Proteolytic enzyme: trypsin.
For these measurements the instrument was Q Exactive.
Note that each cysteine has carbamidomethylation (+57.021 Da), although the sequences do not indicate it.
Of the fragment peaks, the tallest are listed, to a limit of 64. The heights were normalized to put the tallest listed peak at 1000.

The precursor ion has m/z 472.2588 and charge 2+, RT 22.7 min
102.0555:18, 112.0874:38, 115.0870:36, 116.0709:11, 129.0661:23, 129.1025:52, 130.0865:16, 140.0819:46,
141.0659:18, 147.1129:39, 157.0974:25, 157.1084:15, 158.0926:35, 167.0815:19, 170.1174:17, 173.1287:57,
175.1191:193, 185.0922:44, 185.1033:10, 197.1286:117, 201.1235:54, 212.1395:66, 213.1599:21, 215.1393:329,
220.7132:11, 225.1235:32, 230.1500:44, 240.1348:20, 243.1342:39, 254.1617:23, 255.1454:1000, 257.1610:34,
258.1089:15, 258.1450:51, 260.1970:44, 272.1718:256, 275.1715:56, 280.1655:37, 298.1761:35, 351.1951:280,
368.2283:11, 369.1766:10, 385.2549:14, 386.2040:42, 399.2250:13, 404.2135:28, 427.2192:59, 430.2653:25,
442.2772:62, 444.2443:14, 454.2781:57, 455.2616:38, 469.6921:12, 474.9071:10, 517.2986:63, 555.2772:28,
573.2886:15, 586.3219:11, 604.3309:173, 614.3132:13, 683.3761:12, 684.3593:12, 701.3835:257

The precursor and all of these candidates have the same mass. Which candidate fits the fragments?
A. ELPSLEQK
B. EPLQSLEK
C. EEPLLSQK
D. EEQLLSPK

A fits best. Ion types: b and y; matched: 9 for A, 3 for B, 2 for C and 1 for D.

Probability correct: 0.99
Marked peaks: 215.1393 is a2, 351.1951 is y6++, 701.3835 is y6, 604.3309 is y5, 517.2986 is y4, 427.2192 is b4, 275.1715 is y2, 129.1025 is y1-H2O, 258.1450 is y2-NH3, 386.2040 is y3-H2O, 147.1129 is y1, 243.1342 is b2, 280.1655 is internal LPS-H2O, 298.1761 is internal LPS, 257.1610 is y2-H2O, 225.1235 is b2-H2O, 404.2135 is y3, 555.2772 is internal PSLEQ, 102.0555 is a1, 130.0865 is y1-NH3, 399.2250 is y7-NH3++, 684.3593 is y6-NH3, 683.3761 is y6-H2O, 586.3219 is y5-H2O